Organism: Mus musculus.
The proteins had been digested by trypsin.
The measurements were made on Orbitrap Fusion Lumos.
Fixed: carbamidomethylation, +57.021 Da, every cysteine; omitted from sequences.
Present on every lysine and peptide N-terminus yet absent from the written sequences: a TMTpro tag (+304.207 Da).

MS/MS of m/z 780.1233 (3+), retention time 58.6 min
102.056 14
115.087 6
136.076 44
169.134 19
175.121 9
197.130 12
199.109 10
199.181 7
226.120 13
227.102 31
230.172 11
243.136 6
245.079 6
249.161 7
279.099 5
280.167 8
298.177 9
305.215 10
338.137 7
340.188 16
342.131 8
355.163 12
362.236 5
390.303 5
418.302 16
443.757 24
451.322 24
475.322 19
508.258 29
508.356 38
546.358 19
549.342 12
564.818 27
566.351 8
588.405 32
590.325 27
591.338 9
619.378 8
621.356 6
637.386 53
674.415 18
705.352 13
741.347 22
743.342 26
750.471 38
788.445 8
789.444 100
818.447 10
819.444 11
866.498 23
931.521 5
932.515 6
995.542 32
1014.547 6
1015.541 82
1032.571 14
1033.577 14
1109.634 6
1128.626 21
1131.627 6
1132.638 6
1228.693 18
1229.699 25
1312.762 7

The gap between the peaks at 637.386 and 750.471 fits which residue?
The distance between the peaks is 113.085, which fits the residue mass of leucine or isoleucine (L/I), 113.084.

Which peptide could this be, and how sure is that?
IQQDPELLAYILEGK
P(correct): 99%

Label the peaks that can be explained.
  102.056 E immonium
  136.076 Y immonium
  305.215 whole tag
  340.188 PEL internal
  342.131 DPE internal
  390.303 a1
  418.302 b1
  451.322 y1
  546.358 b2
  619.378 y3-H2O
  637.386 y3
  674.415 b3
  750.471 y4
  789.444 b4
  1015.541 b6
  1128.626 b7
Further peaks fit a co-eluting peptide: GLLYDEIPVTLIDSVQTR (3+, m/z 779.44): y1 175.121, b2 475.322, b3 588.405, y5 590.325, y6 705.352, b5 866.498, y8 931.521, b6 995.542, y9 1032.571, y11 1228.693